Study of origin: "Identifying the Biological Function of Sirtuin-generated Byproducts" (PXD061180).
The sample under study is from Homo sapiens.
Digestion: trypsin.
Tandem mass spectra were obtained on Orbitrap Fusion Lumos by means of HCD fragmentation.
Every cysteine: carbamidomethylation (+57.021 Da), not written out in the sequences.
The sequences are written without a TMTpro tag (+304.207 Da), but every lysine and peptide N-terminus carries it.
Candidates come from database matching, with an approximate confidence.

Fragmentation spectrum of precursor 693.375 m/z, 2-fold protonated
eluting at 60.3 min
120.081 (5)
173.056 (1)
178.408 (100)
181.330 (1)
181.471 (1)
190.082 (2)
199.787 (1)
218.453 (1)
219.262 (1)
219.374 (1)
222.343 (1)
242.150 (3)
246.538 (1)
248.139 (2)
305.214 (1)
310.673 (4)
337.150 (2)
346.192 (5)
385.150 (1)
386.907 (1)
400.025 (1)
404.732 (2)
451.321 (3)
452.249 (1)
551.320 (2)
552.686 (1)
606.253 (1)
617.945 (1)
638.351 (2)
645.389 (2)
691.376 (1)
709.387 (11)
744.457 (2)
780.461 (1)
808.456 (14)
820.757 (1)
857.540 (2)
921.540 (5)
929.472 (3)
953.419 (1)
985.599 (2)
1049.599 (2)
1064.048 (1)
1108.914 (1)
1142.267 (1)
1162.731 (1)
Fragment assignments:
- y2, 190.082
- y3, 337.150
- b1, 452.249
- b2, 551.320
- b3, 638.351
- b4, 709.387
- b5, 808.456
- b6, 921.540
- b7, 1049.599
- y2-NH3, 173.056
- b4-CH4SO, 645.389
- b4-H2O, 691.376
- b5-CH4SO, 744.457
- b6-CH4SO, 857.540
- b7-CH4SO, 985.599
- a5, 780.461
- F immonium, 120.081
- whole tag, 305.214
Candidate: M(+15.99)VSAVLQFGN, 99%
Chemical formula: C55[13C]7H101N13[15N]2O18S | Calculated mass: 1384.7345 Da | Bond coverage: 8 of 9 | Source protein: Myosin-14 (MYH14, Q7Z406) | Position in protein: 368-377 | Taxon: Homo sapiens | Cleavage: one end was not made by the enzyme